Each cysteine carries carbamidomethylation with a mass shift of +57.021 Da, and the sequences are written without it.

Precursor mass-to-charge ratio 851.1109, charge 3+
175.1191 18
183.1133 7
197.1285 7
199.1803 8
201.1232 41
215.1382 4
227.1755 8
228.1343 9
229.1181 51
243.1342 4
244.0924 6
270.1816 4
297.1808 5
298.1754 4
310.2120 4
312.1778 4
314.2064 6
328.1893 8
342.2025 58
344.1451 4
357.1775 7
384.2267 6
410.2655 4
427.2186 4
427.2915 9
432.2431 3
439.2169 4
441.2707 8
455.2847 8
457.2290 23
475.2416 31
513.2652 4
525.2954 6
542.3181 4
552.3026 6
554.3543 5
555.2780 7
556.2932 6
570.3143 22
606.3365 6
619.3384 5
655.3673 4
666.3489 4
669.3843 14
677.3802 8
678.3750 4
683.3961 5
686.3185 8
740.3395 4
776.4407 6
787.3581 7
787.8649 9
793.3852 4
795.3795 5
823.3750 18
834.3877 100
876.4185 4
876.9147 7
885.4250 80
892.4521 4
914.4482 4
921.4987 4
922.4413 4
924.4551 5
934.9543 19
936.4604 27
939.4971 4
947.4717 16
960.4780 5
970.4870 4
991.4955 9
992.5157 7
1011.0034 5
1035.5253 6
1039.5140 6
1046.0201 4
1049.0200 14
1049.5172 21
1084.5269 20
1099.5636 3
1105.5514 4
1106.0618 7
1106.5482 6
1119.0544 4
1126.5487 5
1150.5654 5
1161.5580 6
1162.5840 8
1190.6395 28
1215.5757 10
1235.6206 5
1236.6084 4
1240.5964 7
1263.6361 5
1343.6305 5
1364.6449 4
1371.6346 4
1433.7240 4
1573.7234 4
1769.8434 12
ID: IDLLDLVPVTEQMHIPFDYHR
Confidence: fairly high, 90%
Modifications: none
Elemental formula: C117H179N29O33S
Bonds covered: 15 of 20
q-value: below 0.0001
Taxon: Nematostella vectensis
Peak annotations:
ion	m/z
y1	175.1191
int(VP)	197.1285
int(LL-CO)	199.1803
a2	201.1232
int(LL)	227.1755
b2	229.1181
int(PVT)	298.1754
int(LVP)	310.2120
y2	312.1778
a3	314.2064
int(DLV)	328.1893
b3	342.2025
int(PVTE)	427.2186
a4	427.2915
int(LDLV)	441.2707
b4	455.2847
y3-H2O	457.2290
y3	475.2416
a5	542.3181
b5-H2O	552.3026
int(PVTEQ)	555.2780
b5	570.3143
b6	683.3961
int(PVTEQM)	686.3185
y12^2	787.3581
y12^2 13C	787.8649
y6	834.3877
y14-H2O^2	876.4185
y14-NH3^2	876.9147
y14^2	885.4250
y15^2	934.9543
y7	947.4717
y16^2	991.4955
y17^2	1049.0200
y17^2 13C	1049.5172
y8	1084.5269
y18^2	1105.5514
y18^2 13C	1106.0618
y9	1215.5757
y10	1343.6305
y12	1573.7234
y14	1769.8434

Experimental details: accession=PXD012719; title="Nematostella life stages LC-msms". The sample was taken from Nematostella vectensis. Protease for the digest: trypsin. Spectra from Q Exactive, fragmentation method HCD.